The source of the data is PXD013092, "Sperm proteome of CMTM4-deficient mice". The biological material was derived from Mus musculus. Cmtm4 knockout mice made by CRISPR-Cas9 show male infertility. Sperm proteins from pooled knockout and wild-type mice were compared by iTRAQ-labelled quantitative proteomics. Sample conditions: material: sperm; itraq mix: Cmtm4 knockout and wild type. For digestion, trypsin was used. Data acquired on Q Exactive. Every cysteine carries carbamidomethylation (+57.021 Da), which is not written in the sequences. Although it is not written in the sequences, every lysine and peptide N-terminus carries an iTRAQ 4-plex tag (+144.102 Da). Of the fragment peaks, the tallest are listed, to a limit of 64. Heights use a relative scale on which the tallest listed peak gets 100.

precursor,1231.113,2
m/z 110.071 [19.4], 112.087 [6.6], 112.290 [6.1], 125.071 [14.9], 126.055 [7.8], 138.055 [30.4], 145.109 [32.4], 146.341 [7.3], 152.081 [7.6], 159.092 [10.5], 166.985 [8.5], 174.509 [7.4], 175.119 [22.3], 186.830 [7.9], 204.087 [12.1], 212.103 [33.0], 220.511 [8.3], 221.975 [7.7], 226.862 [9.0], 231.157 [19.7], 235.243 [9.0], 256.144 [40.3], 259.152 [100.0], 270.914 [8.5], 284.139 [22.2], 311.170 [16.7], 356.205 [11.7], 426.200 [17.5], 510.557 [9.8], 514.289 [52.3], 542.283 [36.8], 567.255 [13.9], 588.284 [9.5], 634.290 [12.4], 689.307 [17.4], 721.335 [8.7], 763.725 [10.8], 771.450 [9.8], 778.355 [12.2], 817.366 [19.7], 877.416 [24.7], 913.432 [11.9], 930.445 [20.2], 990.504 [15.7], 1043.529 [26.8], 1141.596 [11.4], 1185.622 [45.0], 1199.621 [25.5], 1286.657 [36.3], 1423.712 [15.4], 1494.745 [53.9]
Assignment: NPWPNVDAHSGVLLQYYGMR
Assignment confidence: 0.99
Formula: C109[13C]3H165N30[15N]O30S; Monoisotopic mass: 2460.2130 Da; Intensity explained: 67%; Cleavages seen: 12 of 19; Protein: Citrate synthase (Csl, Q80X68); Protein positions: 396-415; Observed mass: 2460.211 Da; Order taken from the database: P4-D7, G11-V12, Y16-M19
Labelled peaks:
110.071  Imm-H
112.087  Imm-R-17
145.109  intact tag
159.092  Imm-W
175.119  y1
212.103  internal-PN
231.157  a1
256.144  internal-PW-28
259.152  b1
284.139  internal-PW
311.170  internal-PNV
356.205  b2
426.200  internal-PNVD
514.289  a3
542.283  b3
634.290  internal-PNVDAH
689.307  y5
817.366  y6
930.445  y7
1043.529  y8
1199.621  y10
1286.657  y11
1423.712  y12
1494.745  y13